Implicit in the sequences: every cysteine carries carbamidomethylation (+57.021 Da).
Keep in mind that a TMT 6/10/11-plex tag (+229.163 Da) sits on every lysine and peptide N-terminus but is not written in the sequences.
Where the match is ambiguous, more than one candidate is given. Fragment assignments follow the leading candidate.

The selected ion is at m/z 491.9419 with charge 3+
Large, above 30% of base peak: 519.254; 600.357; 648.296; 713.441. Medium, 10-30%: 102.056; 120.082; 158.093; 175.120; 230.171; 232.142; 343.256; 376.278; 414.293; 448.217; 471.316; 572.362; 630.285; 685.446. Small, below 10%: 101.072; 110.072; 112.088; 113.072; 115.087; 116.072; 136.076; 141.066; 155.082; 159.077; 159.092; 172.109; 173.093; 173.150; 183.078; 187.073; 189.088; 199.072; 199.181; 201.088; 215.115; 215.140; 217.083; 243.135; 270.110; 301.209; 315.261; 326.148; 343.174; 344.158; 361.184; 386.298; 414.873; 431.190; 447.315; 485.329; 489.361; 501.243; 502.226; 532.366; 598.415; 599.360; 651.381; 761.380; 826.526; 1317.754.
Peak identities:
175.120 y1 +R
232.142 y2 +G
361.184 y3 +E
448.217 y4 +S
519.254 y5 +A
648.296 y6 +E
761.380 y7 +L
343.256 b1 +L
414.293 b2 +A
471.316 b3 +G
600.357 b4 +E
713.441 b5 +L
826.526 b6 +L
158.093 y1-NH3
215.115 y2-NH3
343.174 y3-H2O
344.158 y3-NH3
431.190 y4-NH3
501.243 y5-H2O
502.226 y5-NH3
630.285 y6-H2O
315.261 a1
386.298 a2
572.362 a4
685.446 a5
141.066 AS-H2O internal
159.077 AS internal
173.093 EA-CO internal
183.078 EA-H2O internal
187.073 GE internal
189.088 SE-CO internal
199.072 SE-H2O internal
201.088 EA internal
215.140 EL-CO internal
217.083 SE internal
243.135 EL internal
102.056 imm(E)
112.088 imm(R-NH3)
230.171 tag ion
Leading candidate: LAGELLEASEGR
Confidence in the match: near certain
Elemental formula: C60[13C]4H109N16[15N]O22; Monoisotopic mass: 1472.8038 Da; Precursor mass error: +0.1 ppm; Bond coverage: 11 of 11; Protein: Small ribosomal subunit protein uS7 (rpsG, Q0K610); Organism: Cupriavidus necator; Order not shown by the fragments: none

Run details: The sample under study is from Cupriavidus necator H16. Sample conditions: strain: H16; material: cells. The peptides come from proteins digested with trypsin. Instrument used: Q Exactive. Multiply charged fragments may be listed at their singly charged m/z, since the data were charge-deconvoluted.